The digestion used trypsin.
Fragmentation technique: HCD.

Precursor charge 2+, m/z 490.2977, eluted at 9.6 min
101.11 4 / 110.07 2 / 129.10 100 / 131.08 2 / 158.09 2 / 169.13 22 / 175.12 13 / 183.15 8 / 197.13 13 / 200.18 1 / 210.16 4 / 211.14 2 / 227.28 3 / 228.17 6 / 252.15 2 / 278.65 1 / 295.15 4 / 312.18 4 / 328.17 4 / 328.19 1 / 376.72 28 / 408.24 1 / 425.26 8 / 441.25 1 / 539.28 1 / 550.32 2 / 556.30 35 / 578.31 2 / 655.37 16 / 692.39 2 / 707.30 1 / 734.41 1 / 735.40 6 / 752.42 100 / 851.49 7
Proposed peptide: KVPVMIHR 99%
Monoisotopic mass: 978.5797 Da
Matched intensity: 71%
Precursor neutral mass: 978.581 Da
Order not shown by the fragments: none
Peak identities:
y1	175.12
y2	312.18
y3	425.26
y4	556.30
y4²⁺	278.65
y5	655.37
y5²⁺	328.19
y6	752.42
y6²⁺	376.72
y7	851.49
b2	228.17
y1-NH3	158.09
y2-NH3	295.15
y3-NH3	408.24
y4-NH3	539.28
y6-NH3	735.40
b2-H2O	210.16
b2-NH3	211.14
a1	101.11
a2	200.18
internal VP-CO	169.13
internal VP	197.13
internal PVM	328.17
internal PVMI	441.25
internal PVMIH	578.31
imm H	110.07